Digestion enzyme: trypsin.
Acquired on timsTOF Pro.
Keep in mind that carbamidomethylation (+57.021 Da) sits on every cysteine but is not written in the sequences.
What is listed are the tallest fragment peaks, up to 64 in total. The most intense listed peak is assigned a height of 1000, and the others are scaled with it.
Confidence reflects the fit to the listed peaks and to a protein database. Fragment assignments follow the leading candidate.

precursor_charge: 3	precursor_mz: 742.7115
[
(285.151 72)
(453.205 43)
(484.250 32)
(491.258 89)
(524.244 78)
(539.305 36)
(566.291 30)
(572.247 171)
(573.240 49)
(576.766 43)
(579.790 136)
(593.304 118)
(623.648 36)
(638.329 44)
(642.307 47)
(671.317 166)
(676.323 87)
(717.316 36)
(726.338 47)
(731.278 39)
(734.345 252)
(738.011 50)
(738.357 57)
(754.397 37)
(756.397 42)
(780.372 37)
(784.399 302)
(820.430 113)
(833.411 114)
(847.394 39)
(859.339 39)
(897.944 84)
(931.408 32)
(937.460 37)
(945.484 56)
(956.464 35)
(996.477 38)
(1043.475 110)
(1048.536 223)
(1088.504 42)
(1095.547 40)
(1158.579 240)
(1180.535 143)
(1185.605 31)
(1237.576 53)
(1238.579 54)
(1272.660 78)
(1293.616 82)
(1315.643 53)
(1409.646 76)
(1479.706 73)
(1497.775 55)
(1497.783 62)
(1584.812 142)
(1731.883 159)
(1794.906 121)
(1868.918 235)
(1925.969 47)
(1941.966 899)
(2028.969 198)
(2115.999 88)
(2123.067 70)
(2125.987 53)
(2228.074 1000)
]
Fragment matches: 285.151: b3+ | 453.205: internal DTHV | 491.258: y4+ | 579.790: y10++ | 717.316: y6-NH3+ | 734.345: y6+ | 754.397: y13++ | 833.411: y7+ | 897.944: y16++ | 937.460: b9-H2O+ | 1158.579: y10+ | 1794.906: y16+ | 1941.966: y17+
Candidate: NGIFADTHVLPDIVNEGTWK [0.90]
Modified residues: none | Monoisotopic mass: 2225.1117 Da | Precursor error: +0.4 ppm | Bonds covered: 7 of 19 | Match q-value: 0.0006 | Measured neutral mass: 2225.113 Da
Further peaks fit a co-eluting peptide: LSCHFSQAIHLDAYSNPLR (3+, m/z 743.70): 820.430: y7+ | 931.408: b8+ | 1048.536: y9+ | 1497.775: y13+ | 1584.812: y14+ | 1731.883: y15+ | 2028.969: y17+ | 2115.999: y18+